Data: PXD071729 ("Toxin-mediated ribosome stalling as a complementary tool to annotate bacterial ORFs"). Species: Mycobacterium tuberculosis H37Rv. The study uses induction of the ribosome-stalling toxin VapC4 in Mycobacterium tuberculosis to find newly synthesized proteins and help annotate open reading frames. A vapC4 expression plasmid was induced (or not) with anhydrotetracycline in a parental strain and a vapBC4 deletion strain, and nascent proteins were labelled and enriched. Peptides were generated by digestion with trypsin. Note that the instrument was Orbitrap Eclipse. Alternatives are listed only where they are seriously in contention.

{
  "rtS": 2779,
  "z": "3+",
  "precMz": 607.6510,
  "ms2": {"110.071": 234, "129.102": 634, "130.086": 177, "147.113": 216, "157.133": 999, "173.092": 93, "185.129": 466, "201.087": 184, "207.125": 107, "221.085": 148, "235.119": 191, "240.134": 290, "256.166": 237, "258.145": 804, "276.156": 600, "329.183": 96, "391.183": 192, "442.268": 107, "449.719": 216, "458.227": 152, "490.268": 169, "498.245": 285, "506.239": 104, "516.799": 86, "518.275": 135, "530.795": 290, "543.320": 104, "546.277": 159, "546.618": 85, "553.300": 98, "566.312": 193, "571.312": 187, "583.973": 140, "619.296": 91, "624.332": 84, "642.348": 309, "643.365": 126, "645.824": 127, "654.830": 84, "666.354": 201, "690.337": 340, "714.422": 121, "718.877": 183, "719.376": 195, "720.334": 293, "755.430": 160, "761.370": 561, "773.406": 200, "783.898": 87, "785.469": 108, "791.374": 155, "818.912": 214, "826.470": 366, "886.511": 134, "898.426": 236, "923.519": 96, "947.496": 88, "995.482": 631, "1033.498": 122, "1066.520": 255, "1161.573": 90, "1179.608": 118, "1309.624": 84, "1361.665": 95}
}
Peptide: ALAEKEIAPHAAEVDEK
Assignment confidence: 0.99
Modifications: none
Molecular formula: C79H129N21O28
Theoretical neutral mass: 1819.9316 Da
Backbone bonds with an ion: 16 of 16
Source protein: Probable acyl-CoA dehydrogenase FadE25 (fadE25, P9WQG1)
Location: 28-44
Protein's organism: Mycobacterium tuberculosis
Precursor neutral mass: 1819.931 Da
Order taken from the database: none
Matched peaks:
110.071	imm H
129.102	y1-H2O
130.086	y1-NH3
147.113	y1
157.133	a2
173.092	internal-AE-CO
185.129	b2
201.087	internal-AE
207.125	internal-PH-CO
235.119	internal-PH
256.166	b3
258.145	y2-H2O
276.156	y2
329.183	internal-AEK
391.183	y3
442.268	internal-LAEK
449.719	y8++
458.227	internal-AEKE
498.245	y9++
506.239	internal-PHAAE
530.795	b10++
546.277	y15+++
566.312	b11++
583.973	y16+++
619.296	y5
624.332	b6-H2O
642.348	b6
645.824	y12-H2O++
654.830	y12++
666.354	b13++
690.337	y6
718.877	y13++
719.376	y13++ iso1
755.430	b7
761.370	y7
773.406	b15++
818.912	y15++
826.470	b8
898.426	y8
923.519	b9
995.482	y9
1066.520	y10
1179.608	y11